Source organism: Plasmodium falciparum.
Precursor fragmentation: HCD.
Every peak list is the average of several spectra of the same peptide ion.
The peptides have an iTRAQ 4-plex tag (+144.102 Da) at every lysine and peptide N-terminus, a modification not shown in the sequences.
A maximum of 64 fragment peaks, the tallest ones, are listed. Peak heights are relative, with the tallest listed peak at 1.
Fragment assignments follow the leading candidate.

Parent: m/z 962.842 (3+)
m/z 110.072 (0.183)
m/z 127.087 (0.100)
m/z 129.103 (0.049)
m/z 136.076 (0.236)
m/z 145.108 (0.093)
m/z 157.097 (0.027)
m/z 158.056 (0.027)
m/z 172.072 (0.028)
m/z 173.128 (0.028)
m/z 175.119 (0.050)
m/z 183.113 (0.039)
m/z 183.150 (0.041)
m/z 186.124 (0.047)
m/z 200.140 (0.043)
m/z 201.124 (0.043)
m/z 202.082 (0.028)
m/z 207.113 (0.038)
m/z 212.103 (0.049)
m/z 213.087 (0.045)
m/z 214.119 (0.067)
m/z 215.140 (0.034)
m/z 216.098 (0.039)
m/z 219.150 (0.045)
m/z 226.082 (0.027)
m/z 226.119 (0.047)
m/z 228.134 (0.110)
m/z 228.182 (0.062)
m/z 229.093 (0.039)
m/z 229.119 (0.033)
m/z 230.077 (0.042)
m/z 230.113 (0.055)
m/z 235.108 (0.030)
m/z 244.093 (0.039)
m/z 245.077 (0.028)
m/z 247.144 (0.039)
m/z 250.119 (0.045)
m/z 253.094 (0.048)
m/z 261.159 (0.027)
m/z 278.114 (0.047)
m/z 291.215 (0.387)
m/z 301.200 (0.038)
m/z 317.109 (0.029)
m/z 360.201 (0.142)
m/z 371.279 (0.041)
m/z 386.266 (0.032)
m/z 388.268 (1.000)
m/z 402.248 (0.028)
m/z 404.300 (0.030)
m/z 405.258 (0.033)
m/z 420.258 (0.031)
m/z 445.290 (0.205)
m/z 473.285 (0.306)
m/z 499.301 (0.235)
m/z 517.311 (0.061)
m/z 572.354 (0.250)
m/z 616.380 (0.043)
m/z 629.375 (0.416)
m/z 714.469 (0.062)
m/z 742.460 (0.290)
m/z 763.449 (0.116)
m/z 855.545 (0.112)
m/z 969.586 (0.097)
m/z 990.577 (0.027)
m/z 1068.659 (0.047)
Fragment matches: 291.215 is y1, 388.268 is y2, 517.311 is y3, 616.380 is y4, 763.449 is y5, 990.577 is y8, 360.201 is b2, 473.285 is b3, 572.354 is b4, 629.375 is b5, 742.460 is b6, 855.545 is b7, 969.586 is b8, 1068.659 is b9, 186.124 is y2-NH3^2+, 499.301 is y3-H2O, 445.290 is a3, 714.469 is a6, 129.103 is VG-CO internal, 157.097 is VG internal, 200.140 is NI-CO internal, 201.124 is VE-CO internal, 207.113 is SF-CO internal, 214.119 is NV internal, 219.150 is FV-CO internal, 228.134 is NI internal, 229.119 is VE internal, 230.077 is DGG internal, 235.108 is SF internal, 247.144 is FV internal, 250.119 is NY-CO internal, 261.159 is IF internal, 278.114 is NY internal, 317.109 is SDGG internal, 136.076 is imm Y, 145.108 is intact tag
Likeliest peptide: TNIVGILNVNYDSFSDGGIFVEPK (prob. 99%)
Calculated monoisotopic mass: 2885.5055 Da
Share of listed intensity explained: 79%
Residues whose order the peaks leave open: T1-N2, N10-D16, G17-I19